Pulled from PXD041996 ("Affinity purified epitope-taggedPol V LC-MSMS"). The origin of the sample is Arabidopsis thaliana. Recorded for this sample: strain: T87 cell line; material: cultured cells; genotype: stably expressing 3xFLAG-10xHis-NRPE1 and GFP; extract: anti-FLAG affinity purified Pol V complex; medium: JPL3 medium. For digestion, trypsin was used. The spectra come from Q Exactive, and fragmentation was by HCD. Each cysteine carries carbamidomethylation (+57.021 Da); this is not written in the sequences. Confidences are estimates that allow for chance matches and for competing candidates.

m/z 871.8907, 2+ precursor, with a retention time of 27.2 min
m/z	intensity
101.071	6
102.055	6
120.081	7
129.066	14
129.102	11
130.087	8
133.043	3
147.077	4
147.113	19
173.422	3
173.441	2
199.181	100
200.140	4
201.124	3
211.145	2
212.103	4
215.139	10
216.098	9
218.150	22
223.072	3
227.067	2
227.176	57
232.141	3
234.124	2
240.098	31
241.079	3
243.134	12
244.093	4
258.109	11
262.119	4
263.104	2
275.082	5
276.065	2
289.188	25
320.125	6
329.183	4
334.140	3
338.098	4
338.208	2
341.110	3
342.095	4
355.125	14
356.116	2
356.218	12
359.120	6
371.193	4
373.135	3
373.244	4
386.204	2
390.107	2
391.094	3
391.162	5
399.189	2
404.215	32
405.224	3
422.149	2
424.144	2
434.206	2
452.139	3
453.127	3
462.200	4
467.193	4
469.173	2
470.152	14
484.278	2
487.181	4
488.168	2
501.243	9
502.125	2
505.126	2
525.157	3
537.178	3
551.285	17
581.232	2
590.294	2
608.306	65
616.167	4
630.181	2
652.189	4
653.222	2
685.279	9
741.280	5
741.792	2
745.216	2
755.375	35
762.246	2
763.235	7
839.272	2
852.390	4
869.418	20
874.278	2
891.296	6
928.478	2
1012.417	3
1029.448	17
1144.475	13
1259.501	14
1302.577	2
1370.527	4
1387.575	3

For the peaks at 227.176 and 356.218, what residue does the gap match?
The match is glutamate (E): gap 129.042, residue mass 129.043.

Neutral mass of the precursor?
1741.767 Da, obtained as 2 × (m/z − 1.00728).

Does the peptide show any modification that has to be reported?
No, nothing to report.

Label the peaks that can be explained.
147.11 [y(1)+ +K] | 218.15 [y(2)+ +A] | 289.19 [y(3)+ +A] | 404.22 [y(4)+ +D] | 551.29 [y(5)+ +F] | 608.31 [y(6)+ +G] | 755.38 [y(7)+ +F] | 869.42 [y(8)+ +N] | 1029.45 [y(9)+ +C] | 1144.48 [y(10)+ +D] | 1259.50 [y(11)+ +D] | 227.18 [b(2)+ +LL] | 356.22 [b(3)+ +E] | 484.28 [b(4)+ +Q] | 129.10 [y(1)-H2O+] | 130.09 [y(1)-NH3+] | 200.14 [y(2)-H2O+] | 201.12 [y(2)-NH3+] | 386.20 [y(4)-H2O+] | 590.29 [y(6)-H2O+] | 852.39 [y(8)-NH3+] | 1012.42 [y(9)-NH3+] | 1370.53 [y(12)-NH3+] | 685.28 [y(12)-H2O++] | 338.21 [b(3)-H2O+] | 199.18 [a(2)+] | 215.14 [internal LE-CO] | 216.10 [internal QD-CO] | 234.12 [internal NF-CO] | 240.10 [internal EQ-H2O] | 243.13 [internal LE] | 244.09 [internal QD] | 258.11 [internal EQ] | 262.12 [internal NF] | 263.10 [internal FD] | 275.08 [internal CN] | 276.07 [internal DC] | 320.13 [internal GFD] | 334.14 [internal FDA] | 355.13 [internal EQD-H2O] | 359.12 [internal QDD] | 371.19 [internal LEQ] | 373.14 [internal EQD] | 390.11 [internal DCN] | 391.09 [internal DDC] | 391.16 [internal GFDA] | 422.15 [internal CNF] | 467.19 [internal FGFD] | 537.18 [internal DCNF] | 101.07 [imm. Q] | 102.06 [imm. E] | 120.08 [imm. F] | 133.04 [imm. C(cam)]

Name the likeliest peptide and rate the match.
LLEQDDCNFGFDAAK [99%]